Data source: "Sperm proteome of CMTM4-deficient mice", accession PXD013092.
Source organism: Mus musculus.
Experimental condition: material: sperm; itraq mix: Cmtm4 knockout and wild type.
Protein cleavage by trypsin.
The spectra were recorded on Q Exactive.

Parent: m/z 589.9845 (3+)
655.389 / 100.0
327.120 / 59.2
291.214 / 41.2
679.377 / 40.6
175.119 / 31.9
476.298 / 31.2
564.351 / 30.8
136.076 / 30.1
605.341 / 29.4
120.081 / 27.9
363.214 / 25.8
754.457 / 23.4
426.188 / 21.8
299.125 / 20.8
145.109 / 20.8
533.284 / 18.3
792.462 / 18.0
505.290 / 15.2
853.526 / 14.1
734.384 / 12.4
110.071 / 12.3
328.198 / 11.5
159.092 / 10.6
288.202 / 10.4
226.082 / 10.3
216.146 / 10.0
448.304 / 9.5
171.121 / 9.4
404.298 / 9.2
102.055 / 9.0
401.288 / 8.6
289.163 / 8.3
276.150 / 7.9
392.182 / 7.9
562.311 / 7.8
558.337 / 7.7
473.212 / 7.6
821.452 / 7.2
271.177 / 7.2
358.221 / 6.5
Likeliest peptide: [iTRAQ4plex]-AFLEENQLDYIIR
Reliability: 99%
Mods: an iTRAQ 4-plex tag on the N-terminus
Formula: C78[13C]3H126N19[15N]O24
Monoisotopic mass: 1766.9325 Da
Explained intensity: 46%
Cleavages seen: 11 of 12
From protein: Serine/threonine-protein phosphatase 5 (Ppp5c, Q60676)
Protein positions: 413-425
Organism: Mus musculus
Fragment assignments: E immonium = 102.055, F immonium = 120.081, Y immonium = 136.076, whole tag = 145.109, y1 = 175.119, b1 = 216.146, y2-NH3 = 271.177, y2 = 288.202, b2 = 363.214, internal LDY = 392.182, y3 = 401.288, a3 = 448.304, b3 = 476.298, y4 = 564.351, b4 = 605.341, y5 = 679.377, b5 = 734.384, y6 = 792.462